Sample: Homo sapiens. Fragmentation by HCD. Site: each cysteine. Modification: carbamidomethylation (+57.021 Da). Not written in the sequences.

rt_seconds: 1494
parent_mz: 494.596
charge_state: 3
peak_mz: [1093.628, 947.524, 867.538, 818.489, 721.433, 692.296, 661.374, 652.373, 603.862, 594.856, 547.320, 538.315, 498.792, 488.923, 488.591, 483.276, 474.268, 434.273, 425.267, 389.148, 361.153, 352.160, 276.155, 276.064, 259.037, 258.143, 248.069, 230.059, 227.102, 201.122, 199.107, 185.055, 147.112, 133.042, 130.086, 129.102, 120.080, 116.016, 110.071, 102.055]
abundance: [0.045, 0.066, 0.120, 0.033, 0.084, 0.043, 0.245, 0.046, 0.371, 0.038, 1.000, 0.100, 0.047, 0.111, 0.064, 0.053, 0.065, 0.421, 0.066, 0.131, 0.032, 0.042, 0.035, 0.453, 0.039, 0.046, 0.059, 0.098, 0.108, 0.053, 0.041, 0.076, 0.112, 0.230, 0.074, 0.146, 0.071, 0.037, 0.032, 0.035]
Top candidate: CDLPEPRKPLEK
Match probability: 0.99
PTMs: only the fixed ones; Chemical formula: C64H108N18O20S; Monoisotopic mass: 1480.7708 Da; Bonds covered: 7 of 11; Protein: Serotransferrin (TF, P02787); Observed mass: 1480.766 Da; Order not fixed by the main ion series: P6-L10
Ion assignments: 147.11 y1, 276.16 y2, 867.54 y7, 434.27 y7^2, 498.79 y8^2, 1093.63 y9, 547.32 y9^2, 603.86 y10^2, 661.37 y11^2, 276.06 b2, 389.15 b3, 129.10 y1-H2O, 130.09 y1-NH3, 258.14 y2-H2O, 425.27 y7-H2O^2, 538.32 y9-H2O^2, 594.86 y10-H2O^2, 652.37 y11-H2O^2, 133.04 a1, 248.07 a2, 361.15 a3, 488.59 parent-H2O^3, 488.92 parent-NH3^3, 199.11 int. PE-CO, 227.10 int. PE, 721.43 int. PRKPLE, 102.06 Imm-E